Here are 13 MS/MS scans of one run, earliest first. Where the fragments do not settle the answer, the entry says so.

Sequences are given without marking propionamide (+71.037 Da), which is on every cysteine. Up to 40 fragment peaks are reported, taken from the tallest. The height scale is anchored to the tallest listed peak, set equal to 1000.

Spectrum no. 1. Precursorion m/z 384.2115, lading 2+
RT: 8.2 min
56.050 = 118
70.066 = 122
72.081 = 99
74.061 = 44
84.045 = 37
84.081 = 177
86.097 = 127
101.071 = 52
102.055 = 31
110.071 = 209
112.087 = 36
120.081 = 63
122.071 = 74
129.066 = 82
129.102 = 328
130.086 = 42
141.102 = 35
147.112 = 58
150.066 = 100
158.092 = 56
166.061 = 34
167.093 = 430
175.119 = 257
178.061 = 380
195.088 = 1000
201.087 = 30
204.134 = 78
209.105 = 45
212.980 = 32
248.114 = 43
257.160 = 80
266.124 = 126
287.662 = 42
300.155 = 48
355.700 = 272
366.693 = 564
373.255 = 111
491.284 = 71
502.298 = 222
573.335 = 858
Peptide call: GHAEVVR
ID confidence: 99%
Not ruled out: none
Formula: C32H54N12O10 | Calculated monoisotopic mass: 766.4086 Da | Share of listed intensity explained: 60%
Fragment assignments:
- 195.088: b2
- 573.335: y5
- 167.093: a2
- 355.700: y6^2
- 175.119: y1
- 502.298: y4
- 110.071: Imm-H
- 266.124: b3
- 373.255: y3
- 72.081: Imm-V
- 257.160: y2-NH3
- 158.092: y1-NH3
- 300.155: int(AEV)
- 209.105: int(HA)
- 248.114: b3-H2O
- 84.045: Imm-E-H2O
- 112.087: Imm-R-NH3
- 102.055: Imm-E
- 201.087: int(AE)

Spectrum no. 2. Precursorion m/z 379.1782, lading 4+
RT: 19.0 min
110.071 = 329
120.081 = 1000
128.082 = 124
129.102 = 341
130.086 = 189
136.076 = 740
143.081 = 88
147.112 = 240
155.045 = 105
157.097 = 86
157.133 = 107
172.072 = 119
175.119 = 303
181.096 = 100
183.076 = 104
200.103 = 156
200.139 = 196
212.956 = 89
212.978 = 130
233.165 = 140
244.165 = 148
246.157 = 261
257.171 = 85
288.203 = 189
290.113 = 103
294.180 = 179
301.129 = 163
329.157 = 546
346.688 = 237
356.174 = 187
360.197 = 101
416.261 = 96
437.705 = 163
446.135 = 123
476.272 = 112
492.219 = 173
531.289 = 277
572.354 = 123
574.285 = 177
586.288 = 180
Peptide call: RGDYFYHSENPK picked at isotope +1
ID confidence: 99%
Not ruled out: none
Formula: C68H93N19O21 | Calculated monoisotopic mass: 1511.6793 Da | Share of listed intensity explained: 53%
Fragment assignments:
- 120.081: Imm-F
- 136.076: Imm-Y
- 329.157: b3
- 129.102: y1-H2O
- 110.071: Imm-H
- 147.112: y1
- 130.086: y1-NH3
- 356.174: y6^2
- 574.285: y5
- 492.219: b4
- 301.129: int(YH)
- 437.705: y7^2
- 244.165: y2

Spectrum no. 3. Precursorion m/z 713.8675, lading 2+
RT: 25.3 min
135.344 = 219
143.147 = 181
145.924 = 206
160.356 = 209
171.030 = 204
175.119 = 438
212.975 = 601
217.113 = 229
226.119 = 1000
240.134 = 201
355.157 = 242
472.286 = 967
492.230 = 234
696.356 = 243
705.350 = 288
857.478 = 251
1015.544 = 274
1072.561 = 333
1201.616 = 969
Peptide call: PQEGSATQGVPTVR
ID confidence: 90%
Not ruled out: none
Formula: C59H99N19O22 | Calculated monoisotopic mass: 1425.7212 Da | Share of listed intensity explained: 65%
Fragment assignments:
- 226.119: b2
- 1201.616: y12
- 472.286: y4
- 175.119: y1
- 1072.561: y11
- 705.350: prec-NH3^2
- 1015.544: y10
- 857.478: y8
- 355.157: b3

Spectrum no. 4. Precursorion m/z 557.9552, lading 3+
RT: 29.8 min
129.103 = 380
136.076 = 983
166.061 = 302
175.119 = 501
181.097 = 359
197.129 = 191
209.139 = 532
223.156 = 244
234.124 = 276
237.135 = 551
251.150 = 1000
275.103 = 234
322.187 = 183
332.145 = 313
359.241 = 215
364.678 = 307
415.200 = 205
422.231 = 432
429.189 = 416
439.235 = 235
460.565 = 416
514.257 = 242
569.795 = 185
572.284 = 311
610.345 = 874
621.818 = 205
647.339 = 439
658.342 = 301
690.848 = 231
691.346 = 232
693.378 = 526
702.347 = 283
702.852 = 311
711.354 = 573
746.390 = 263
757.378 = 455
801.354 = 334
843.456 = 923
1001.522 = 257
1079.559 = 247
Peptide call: LHAPDHGTPVEETLR
ID confidence: 99%
Not ruled out: none
Formula: C72H114N22O24 | Calculated monoisotopic mass: 1670.8376 Da | Share of listed intensity explained: 38%
Fragment assignments:
- 251.150: b2
- 843.456: y7
- 711.354: y13^2
- 175.119: y1
- 647.339: y5
- 422.231: y7^2
- 702.852: y13-H2O^2 13C
- 364.678: b7^2
- 702.347: y13-H2O^2
- 1001.522: y9
- 223.156: a2
- 415.200: b8^2
- 569.795: y10^2
- 322.187: b3

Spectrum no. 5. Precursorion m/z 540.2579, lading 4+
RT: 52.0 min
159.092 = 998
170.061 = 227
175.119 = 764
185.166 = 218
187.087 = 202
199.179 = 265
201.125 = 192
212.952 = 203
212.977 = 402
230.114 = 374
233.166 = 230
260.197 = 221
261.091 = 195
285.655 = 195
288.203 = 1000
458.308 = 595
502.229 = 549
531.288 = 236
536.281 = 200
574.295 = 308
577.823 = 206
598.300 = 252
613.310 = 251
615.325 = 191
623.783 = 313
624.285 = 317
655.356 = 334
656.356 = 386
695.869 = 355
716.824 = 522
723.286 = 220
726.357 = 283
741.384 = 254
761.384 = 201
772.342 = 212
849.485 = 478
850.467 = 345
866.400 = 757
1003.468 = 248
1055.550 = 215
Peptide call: KPEGWQWGWHGYDNELR
ID confidence: 90%
Not ruled out: none
Formula: C100H132N28O27 | Calculated monoisotopic mass: 2156.9817 Da | Share of listed intensity explained: 46%
Fragment assignments:
- 288.203: y2
- 159.092: Imm-W
- 175.119: y1
- 866.400: y7
- 502.229: y8^2
- 716.824: y11^2
- 624.285: y10^2 13C
- 623.783: y10^2
- 726.357: b6
- 598.300: b5
- 1003.468: y8
- 531.288: y4
- 772.342: y12-NH3^2

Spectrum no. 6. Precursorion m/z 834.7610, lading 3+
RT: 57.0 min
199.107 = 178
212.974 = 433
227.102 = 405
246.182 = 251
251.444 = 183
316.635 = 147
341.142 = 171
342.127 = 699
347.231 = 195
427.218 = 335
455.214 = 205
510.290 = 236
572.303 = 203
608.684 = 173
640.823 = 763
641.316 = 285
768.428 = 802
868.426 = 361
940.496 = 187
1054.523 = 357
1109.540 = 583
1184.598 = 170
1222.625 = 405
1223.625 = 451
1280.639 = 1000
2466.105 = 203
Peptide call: SKN[+0.9840]QLPVPEDIPENTETVYTKV
ID confidence: 55%
Not ruled out: SKNQ[+0.9840]LPVPEDIPENTETVYTKV - 35%
The peaks do not settle the modification site.
Fragment assignments (first sequence):
- 1280.639: y11
- 768.428: b7
- 640.823: y11^2
- 342.127: int(PED)
- 1109.540: b10
- 1223.625: b11 13C
- 227.102: int(PE)
- 1222.625: b11
- 1054.523: y9
- 246.182: y2
- 510.290: y4
- 455.214: int(PEDI)
- 572.303: b5
- 347.231: y3
- 940.496: y8
- 199.107: b2-NH3
- 1184.598: b21-NH3^2

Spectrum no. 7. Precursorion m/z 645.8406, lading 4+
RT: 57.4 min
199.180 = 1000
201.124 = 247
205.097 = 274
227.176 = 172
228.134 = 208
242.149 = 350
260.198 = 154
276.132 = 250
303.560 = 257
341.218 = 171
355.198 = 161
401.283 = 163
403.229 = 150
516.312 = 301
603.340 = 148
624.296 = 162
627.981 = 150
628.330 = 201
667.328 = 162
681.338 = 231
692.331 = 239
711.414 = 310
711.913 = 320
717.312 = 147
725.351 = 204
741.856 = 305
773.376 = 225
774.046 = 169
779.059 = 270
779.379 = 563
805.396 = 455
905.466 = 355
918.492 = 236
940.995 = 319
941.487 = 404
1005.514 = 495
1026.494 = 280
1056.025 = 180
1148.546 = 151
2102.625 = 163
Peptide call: IIQNTEAGSEDHRDLTQALNLIK picked at isotope +1
ID confidence: 85%
Not ruled out: something unlisted - 15%
Formula: C109H183N33O39 | Calculated monoisotopic mass: 2578.3351 Da | Share of listed intensity explained: 37%
Fragment assignments:
- 199.180: a2
- 1005.514: y18^2
- 905.466: y16^2
- 711.913: y12^2 13C
- 940.995: y17^2
- 711.414: y12^2
- 1026.494: b10-NH3
- 1056.025: y19^2
- 227.176: b2
- 341.218: int(LNL)
- 774.046: b21^3
- 260.198: y2

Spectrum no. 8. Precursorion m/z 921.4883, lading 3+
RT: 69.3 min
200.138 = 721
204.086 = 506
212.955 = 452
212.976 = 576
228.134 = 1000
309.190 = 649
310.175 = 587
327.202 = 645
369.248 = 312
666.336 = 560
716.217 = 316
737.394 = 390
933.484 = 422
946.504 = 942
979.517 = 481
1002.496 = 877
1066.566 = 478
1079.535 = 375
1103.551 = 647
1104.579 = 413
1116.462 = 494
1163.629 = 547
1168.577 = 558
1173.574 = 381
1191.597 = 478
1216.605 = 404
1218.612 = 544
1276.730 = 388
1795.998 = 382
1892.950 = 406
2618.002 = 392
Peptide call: QVVVEGQEPANFWLALGGKAPYASTK picked at isotope +2
ID confidence: 90%
Not ruled out: none
Formula: C127H194N32O37 | Calculated monoisotopic mass: 2759.4283 Da | Share of listed intensity explained: 52%
Fragment assignments:
- 228.134: b2
- 946.504: y18^2
- 1002.496: y19-NH3^2
- 200.138: a2
- 309.190: b3-H2O
- 1103.551: y21^2
- 327.202: b3
- 310.175: b3-NH3
- 666.336: y6
- 1163.629: y12
- 979.517: y10
- 737.394: y7
- 1276.730: y13

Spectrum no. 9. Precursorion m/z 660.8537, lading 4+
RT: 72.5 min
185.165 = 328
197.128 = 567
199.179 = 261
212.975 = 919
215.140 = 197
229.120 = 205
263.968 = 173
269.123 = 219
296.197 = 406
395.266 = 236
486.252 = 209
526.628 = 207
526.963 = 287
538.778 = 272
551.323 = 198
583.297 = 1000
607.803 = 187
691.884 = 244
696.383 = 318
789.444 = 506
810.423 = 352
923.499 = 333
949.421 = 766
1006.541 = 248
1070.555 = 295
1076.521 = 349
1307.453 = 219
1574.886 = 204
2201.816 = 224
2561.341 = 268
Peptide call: LKEDGDYQLPVVVLM[+15.9949]LNLPHSSR picked at isotope +1
ID confidence: 90%
Not ruled out: none
Formula: C117H191N31O36S | Calculated monoisotopic mass: 2638.3789 Da | Share of listed intensity explained: 51%
Fragment assignments:
- 583.297: y5
- 949.421: b8
- 789.444: y14^2
- 296.197: int(PVV)
- 810.423: y7
- 923.499: y8
- 696.383: y6
- 1070.555: y9
- 526.963: y14^3 13C
- 1006.541: y9-CH4SO
- 395.266: int(PVVV)
- 486.252: b4
- 526.628: y14^3

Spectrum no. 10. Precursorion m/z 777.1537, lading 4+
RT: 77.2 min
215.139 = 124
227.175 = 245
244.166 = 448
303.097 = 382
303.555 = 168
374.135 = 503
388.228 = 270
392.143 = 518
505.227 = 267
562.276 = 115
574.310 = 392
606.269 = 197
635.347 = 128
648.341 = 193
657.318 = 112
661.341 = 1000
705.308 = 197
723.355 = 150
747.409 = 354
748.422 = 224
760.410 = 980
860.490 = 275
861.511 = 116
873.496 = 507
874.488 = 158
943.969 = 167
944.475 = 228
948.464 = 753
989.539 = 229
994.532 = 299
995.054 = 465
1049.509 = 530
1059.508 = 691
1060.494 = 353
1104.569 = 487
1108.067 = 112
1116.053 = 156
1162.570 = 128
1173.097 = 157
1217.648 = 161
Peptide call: RYTLNVLEDLGDGQKANDDIIVSWVNR picked at isotope +2
ID confidence: 99%
Not ruled out: none
Formula: C135H215N39O45 | Calculated monoisotopic mass: 3102.5734 Da | Share of listed intensity explained: 55%
Fragment assignments:
- 661.341: y5
- 760.410: y6
- 1059.508: b19^2
- 1049.509: y19-NH3^2
- 873.496: y7
- 1104.569: b9
- 574.310: y4
- 747.409: b6
- 860.490: b7
- 388.228: y3
- 227.175: int(II)
- 989.539: b8
- 944.475: b17^2
- 648.341: b5
- 943.969: y17^2
- 1217.648: b10
- 1116.053: b20^2
- 215.139: int(TL)
- 657.318: y11-NH3^2

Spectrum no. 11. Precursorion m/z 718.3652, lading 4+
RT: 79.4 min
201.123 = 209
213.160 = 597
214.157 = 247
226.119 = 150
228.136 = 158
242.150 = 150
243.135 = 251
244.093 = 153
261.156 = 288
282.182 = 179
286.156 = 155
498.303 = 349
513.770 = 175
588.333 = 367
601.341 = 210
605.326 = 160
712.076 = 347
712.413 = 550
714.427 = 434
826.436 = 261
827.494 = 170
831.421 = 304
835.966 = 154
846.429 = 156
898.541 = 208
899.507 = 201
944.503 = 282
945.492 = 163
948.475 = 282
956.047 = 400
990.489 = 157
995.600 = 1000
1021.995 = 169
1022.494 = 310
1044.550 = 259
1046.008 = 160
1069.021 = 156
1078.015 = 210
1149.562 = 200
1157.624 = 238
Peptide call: VLESIGVQM[+15.9949]DENTLHEILNEVDLNK picked at isotope +2
ID confidence: 90%
Not ruled out: none
Formula: C122H202N32O45S | Calculated monoisotopic mass: 2867.4223 Da | Share of listed intensity explained: 29%
Fragment assignments:
- 213.160: b2
- 588.333: y5
- 1022.494: y17^2 13C
- 831.421: y7
- 261.156: y2
- 948.475: y16^2
- 944.503: y8
- 826.436: y14^2
- 1021.995: y17^2
- 286.156: y5-NH3^2

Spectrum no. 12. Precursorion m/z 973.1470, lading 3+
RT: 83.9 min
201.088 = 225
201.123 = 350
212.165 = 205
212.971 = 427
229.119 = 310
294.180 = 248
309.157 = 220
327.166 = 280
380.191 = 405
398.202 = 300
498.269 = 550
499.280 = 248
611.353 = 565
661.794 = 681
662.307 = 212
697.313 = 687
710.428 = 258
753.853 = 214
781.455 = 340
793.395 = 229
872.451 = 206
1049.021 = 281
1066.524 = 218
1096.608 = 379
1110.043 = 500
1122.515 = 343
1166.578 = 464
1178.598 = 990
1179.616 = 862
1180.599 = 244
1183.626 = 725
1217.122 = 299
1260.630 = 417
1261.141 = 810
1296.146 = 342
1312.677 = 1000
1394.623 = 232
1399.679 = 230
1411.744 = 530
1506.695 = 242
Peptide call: TGPAASTLSDGAAAEALVESSEVAVIGFFK with a sodium ion in place of a proton (+21.982 Da) (unlocalised)
ID confidence: 90%
Not ruled out: none
Fragment assignments:
- 1312.677: y12
- 1261.141: y25^2 13C
- 1183.626: y11
- 611.353: y5
- 498.269: y4
- 1411.744: y13
- 1110.043: y22^2
- 1166.578: y23^2
- 1260.630: y25^2
- 380.191: b5-H2O
- 1096.608: y10
- 201.123: int(LS)
- 1122.515: b13
- 1296.146: y26^2
- 781.455: y7
- 229.119: int(VE)
- 398.202: b5
- 1217.122: y24^2
- 327.166: b4
- 710.428: y6
- 294.180: y2
- 1506.695: b17
- 1399.679: y29-H2O^2
- 201.088: int(AE)
- 309.157: b4-H2O
- 1066.524: y21^2

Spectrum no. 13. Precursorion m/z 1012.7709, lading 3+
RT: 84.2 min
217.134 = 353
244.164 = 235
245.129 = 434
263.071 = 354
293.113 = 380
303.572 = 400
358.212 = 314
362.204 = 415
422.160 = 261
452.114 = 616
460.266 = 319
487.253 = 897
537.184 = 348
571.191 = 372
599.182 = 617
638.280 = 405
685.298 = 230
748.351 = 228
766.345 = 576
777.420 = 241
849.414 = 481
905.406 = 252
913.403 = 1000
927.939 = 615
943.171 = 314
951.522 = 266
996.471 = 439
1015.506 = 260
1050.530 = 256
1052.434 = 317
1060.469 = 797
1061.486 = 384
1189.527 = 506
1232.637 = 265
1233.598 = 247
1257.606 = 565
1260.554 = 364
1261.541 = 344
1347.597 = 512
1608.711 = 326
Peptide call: SVYEEDFEAPFLEMSAEFFQM[+15.9949]ESQK picked at isotope +2
ID confidence: 90%
Not ruled out: none
Formula: C136H192N28O47S2 | Calculated monoisotopic mass: 3033.2936 Da | Share of listed intensity explained: 42%
Fragment assignments:
- 913.403: y7
- 487.253: int(PFLE)
- 1060.469: y8
- 766.345: y6
- 1347.597: y11
- 1189.527: y9
- 849.414: y7-CH4SO
- 362.204: y3
- 638.280: y5
- 1260.554: y10
- 537.184: int(YEED)
- 1052.434: b9-H2O
- 358.212: int(PFL)

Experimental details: The sample is from Bos taurus. Sample conditions: strain: German Holstein; material: kidney cortex and medulla; medium: total mixed ration, 15% crude protein. The proteins were cleaved with trypsin. The mass spectrometer was Q Exactive HF.